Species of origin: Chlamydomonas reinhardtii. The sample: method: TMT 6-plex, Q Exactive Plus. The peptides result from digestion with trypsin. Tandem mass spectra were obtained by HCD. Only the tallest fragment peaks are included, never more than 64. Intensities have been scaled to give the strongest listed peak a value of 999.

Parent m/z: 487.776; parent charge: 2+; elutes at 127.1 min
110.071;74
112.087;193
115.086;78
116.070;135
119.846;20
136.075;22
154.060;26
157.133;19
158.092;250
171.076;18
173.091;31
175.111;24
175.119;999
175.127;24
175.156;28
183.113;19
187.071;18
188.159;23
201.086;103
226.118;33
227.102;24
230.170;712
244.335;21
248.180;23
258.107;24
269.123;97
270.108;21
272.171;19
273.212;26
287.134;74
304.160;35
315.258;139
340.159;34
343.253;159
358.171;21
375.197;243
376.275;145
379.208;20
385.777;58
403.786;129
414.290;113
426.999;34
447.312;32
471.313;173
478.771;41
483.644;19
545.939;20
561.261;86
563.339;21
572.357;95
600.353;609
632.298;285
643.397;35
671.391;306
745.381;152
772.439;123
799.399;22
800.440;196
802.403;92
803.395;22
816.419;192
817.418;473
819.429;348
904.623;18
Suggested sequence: [TMT6plex]-LAGEAER
Chance of being right: 98%
Mods: a TMT 6/10/11-plex tag on the N-terminus; Calculated monoisotopic mass: 973.5395 Da; Matched intensity: 66%; Cleavages seen: 6 of 6; Source protein: Uncharacterized protein (CHLRE_17g740261v5, A0A2K3CRP4); Position in protein: 449-455; Taxon: Chlamydomonas reinhardtii
Fragment ions:
110.071;74 <unknown>
112.087;193 <imm(R-17)>
115.086;78 <unknown>
116.070;135 <unknown>
119.846;20 <unknown>
136.075;22 <unknown>
154.060;26 <unknown>
157.133;19 <unknown>
158.092;250 <y1-17>
171.076;18 <unknown>
173.091;31 <int(EA-28)>
175.111;24 <unknown>
175.119;999 <y1>
175.127;24 <unknown>
175.156;28 <unknown>
183.113;19 <unknown>
187.071;18 <int(GE)>
188.159;23 <unknown>
201.086;103 <int(EA)>
226.118;33 <unknown>
227.102;24 <unknown>
230.170;712 <tag ion>
244.335;21 <unknown>
248.180;23 <unknown>
258.107;24 <int(AGE)>
269.123;97 <unknown>
270.108;21 <unknown>
272.171;19 <unknown>
273.212;26 <unknown>
287.134;74 <y2-17>
304.160;35 <y2>
315.258;139 <a1>
340.159;34 <unknown>
343.253;159 <b1>
358.171;21 <y3-17>
375.197;243 <y3>
376.275;145 <unknown>
379.208;20 <unknown>
385.777;58 <unknown>
403.786;129 <unknown>
414.290;113 <b2>
426.999;34 <unknown>
447.312;32 <unknown>
471.313;173 <b3>
478.771;41 <precursor-18^2>
483.644;19 <unknown>
545.939;20 <unknown>
561.261;86 <y5>
563.339;21 <unknown>
572.357;95 <a4>
600.353;609 <b4>
632.298;285 <y6>
643.397;35 <a5>
671.391;306 <b5>
745.381;152 <unknown>
772.439;123 <a6>
799.399;22 <unknown>
800.440;196 <b6>
802.403;92 <unknown>
803.395;22 <unknown>
816.419;192 <unknown>
817.418;473 <unknown>
819.429;348 <unknown>
904.623;18 <unknown>